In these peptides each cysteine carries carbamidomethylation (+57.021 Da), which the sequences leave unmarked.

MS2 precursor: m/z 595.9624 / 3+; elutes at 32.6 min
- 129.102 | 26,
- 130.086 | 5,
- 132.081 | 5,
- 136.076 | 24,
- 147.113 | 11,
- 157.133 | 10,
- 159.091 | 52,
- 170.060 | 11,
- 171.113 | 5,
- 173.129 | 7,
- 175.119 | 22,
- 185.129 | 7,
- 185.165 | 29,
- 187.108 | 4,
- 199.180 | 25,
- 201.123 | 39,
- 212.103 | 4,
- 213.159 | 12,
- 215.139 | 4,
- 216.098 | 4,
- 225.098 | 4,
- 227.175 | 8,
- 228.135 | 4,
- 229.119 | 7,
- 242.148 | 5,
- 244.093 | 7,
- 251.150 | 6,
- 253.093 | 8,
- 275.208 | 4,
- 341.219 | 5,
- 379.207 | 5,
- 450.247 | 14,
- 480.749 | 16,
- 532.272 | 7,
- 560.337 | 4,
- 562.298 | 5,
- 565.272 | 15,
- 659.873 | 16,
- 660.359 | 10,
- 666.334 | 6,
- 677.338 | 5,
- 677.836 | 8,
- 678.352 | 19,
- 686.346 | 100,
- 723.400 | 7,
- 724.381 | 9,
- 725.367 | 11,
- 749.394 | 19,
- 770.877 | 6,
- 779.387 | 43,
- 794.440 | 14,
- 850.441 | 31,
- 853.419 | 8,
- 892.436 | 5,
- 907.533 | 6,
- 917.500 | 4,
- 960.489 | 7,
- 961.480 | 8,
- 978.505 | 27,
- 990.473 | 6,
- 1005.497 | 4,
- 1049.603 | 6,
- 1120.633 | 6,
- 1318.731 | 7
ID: DIWPTRDELQEVER
P(correct): 0.45
Not ruled out: DLWPTRDELQEVER (prob. 0.45)
Mass alone cannot separate the I and L versions.
Measured neutral mass: 1784.865 Da
Ion assignments (best match): {"y1": 175.12, "y4": 532.27, "y11^2": 686.35, "y12^2": 779.39, "b2": 229.12, "y11-H2O^2": 677.34, "y11-NH3^2": 677.84, "y12-NH3^2": 770.88, "a2": 201.12, "imm(W)": 159.09}

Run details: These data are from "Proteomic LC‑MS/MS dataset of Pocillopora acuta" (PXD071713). The specimen is from Pocillopora acuta. Recorded for this sample: material: whole larvae (pool of 10); time: stage 4 settler. Enzyme: trypsin. The peptide ions were fragmented by HCD; the mass spectrometer was Q Exactive HF.